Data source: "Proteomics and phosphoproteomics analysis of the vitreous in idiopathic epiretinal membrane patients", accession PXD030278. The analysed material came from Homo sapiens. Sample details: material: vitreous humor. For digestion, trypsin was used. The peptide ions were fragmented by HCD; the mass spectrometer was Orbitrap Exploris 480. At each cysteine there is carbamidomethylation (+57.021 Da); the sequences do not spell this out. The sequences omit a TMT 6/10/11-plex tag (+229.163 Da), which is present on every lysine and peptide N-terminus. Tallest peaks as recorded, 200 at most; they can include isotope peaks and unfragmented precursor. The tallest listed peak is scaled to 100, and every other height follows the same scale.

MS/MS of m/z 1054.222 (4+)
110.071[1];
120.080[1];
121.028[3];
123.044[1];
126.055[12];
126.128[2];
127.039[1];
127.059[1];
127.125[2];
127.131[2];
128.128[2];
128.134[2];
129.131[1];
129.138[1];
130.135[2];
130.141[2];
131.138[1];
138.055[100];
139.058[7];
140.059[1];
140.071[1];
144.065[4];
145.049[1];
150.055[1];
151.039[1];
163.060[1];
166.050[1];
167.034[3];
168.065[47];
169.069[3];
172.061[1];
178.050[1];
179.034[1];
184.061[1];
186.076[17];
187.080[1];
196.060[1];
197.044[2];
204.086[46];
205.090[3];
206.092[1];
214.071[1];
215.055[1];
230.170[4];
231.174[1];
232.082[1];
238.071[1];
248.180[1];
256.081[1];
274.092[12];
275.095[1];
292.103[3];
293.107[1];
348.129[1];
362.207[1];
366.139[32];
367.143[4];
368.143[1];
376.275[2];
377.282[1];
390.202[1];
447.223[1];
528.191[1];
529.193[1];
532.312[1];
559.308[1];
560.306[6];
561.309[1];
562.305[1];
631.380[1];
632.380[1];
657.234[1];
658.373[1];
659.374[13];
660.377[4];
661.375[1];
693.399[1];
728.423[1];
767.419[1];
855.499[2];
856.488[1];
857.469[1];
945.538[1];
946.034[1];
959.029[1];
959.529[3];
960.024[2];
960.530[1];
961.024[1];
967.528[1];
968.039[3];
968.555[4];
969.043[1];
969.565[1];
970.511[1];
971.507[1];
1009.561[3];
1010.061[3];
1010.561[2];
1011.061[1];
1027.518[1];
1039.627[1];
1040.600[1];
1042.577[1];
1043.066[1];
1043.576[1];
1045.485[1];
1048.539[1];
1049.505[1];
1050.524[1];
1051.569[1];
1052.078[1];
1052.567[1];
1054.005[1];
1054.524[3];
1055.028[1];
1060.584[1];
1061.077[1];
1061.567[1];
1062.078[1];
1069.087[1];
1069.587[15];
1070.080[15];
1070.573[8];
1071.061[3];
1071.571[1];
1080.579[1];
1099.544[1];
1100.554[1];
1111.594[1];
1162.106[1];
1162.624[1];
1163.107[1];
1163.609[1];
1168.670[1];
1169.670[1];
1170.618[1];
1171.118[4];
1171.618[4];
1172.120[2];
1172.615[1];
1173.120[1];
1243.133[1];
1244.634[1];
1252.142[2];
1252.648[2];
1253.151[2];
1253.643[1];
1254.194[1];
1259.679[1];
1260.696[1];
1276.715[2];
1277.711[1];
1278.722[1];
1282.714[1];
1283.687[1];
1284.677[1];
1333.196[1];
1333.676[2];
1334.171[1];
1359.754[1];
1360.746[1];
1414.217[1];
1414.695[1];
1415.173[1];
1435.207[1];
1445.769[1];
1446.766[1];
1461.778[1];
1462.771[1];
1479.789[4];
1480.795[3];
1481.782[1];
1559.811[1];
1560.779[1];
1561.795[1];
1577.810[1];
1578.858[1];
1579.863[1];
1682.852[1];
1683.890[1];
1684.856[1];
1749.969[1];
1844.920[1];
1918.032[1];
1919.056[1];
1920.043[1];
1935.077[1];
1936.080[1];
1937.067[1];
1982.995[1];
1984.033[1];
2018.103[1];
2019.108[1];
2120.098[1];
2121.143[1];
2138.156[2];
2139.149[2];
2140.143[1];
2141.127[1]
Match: CGLVPVLAENYN(HexNAc5Hex6NeuAc1)K (0.90)
PTMs: an N-glycan of composition HexNAc5Hex6NeuAc1 on N12
Chemical formula: C168[13C]8H287N25[15N]2O87S
Calculated monoisotopic mass: 4212.8793 Da
Matched intensity: 78%
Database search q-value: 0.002
Protein: Serotransferrin (TF, P02787)
Taxon: Homo sapiens
Precursor neutral mass: 4212.859 Da
Marked peaks: tag reporter (126.13); tag reporter (127.13); tag reporter (127.13); tag reporter (128.13); tag reporter (128.13); tag reporter (129.13); tag reporter (129.14); tag reporter (130.14); tag reporter (130.14); tag reporter (131.14); HexNAc fragment (138.06); HexNAc fragment iso1 (139.06); HexNAc fragment (144.07); HexNAc-2H2O (168.07); HexNAc-2H2O iso1 (169.07); HexNAc-H2O (186.08); HexNAc-H2O iso1 (187.08); HexNAc (204.09); HexNAc iso1 (205.09); HexNAc iso2 (206.09); cleaved tag (230.17); cleaved tag iso1 (231.17); NeuAc-H2O (274.09); NeuAc-H2O iso1 (275.10); NeuAc (292.10); NeuAc iso1 (293.11); HexHexNAc (366.14); HexHexNAc iso1 (367.14); HexHexNAc iso2 (368.14); y1 (376.28); y1 iso1 (377.28); Hex2HexNAc (528.19); Hex2HexNAc iso1 (529.19); a3 (532.31); b3 (560.31); b3 iso1 (561.31); a4 (631.38); a4 iso1 (632.38); b4 (659.37); b4 iso1 (660.38); b4 iso2 (661.38); b6 (855.50); Y0^2 (968.04); Y1^2 (1069.59); Y1^2 iso1 (1070.08); Y1^2 iso2 (1070.57); Y2^2 (1171.12); Y2^2 iso1 (1171.62); Y2^2 iso2 (1172.12); Y2^2 iso3 (1172.62); Y3^2 (1252.14); Y3^2 iso1 (1252.65); Y3^2 iso2 (1253.15); Y3^2 iso3 (1253.64); y9 (1276.72); y9 iso1 (1277.71); y9 iso2 (1278.72); Y0 (1935.08); Y0 iso1 (1936.08); Y0 iso2 (1937.07); Y1 (2138.16); Y1 iso1 (2139.15); Y1 iso2 (2140.14)